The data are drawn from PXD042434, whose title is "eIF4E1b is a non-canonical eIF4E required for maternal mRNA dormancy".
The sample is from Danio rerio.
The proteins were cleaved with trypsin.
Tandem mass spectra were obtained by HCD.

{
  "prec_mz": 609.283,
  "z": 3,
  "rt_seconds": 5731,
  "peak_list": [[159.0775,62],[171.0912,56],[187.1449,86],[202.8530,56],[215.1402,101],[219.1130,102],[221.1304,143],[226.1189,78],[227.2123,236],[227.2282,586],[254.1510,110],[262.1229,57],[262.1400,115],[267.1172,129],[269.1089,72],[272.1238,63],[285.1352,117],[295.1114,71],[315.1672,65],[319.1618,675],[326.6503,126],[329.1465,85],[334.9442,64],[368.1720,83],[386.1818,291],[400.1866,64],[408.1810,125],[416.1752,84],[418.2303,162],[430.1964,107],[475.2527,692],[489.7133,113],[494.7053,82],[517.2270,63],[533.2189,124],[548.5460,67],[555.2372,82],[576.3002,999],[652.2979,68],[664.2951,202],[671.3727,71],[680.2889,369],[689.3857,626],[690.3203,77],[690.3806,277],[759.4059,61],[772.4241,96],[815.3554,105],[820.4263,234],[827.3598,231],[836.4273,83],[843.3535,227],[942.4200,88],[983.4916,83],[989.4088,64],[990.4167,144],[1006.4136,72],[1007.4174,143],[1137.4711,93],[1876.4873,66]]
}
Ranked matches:
1. TFHM(+15.99)FYYMLTGVGDK: 99%
Chemical formula: C85H120N18O23S2 | Backbone bonds with an ion: 11 of 14 | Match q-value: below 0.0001 | Organism: Danio rerio | Order not shown by the fragments: T1-H3, D14-K15
Fragment matches:
- TG internal, 159.0775
- LT-CO internal, 187.1449
- LT internal, 215.1402
- a2, 221.1304
- y2, 262.1400
- b4^2, 267.1172
- VGD internal, 272.1238
- FH internal, 285.1352
- M(+15.99)F internal, 295.1114
- TGVG internal, 315.1672
- y3, 319.1618
- GVGD internal, 329.1465
- b3-H2O, 368.1720
- b3, 386.1818
- y4, 418.2303
- y5, 475.2527
- b7-H2O^2, 494.7053
- b4, 533.2189
- y6, 576.3002
- a5, 652.2979
- y7-H2O, 671.3727
- b5, 680.2889
- y7, 689.3857
- a6, 815.3554
- y8, 820.4263
- b6, 843.3535
- b7-CH4SO, 942.4200
- y9, 983.4916
- b7, 1006.4136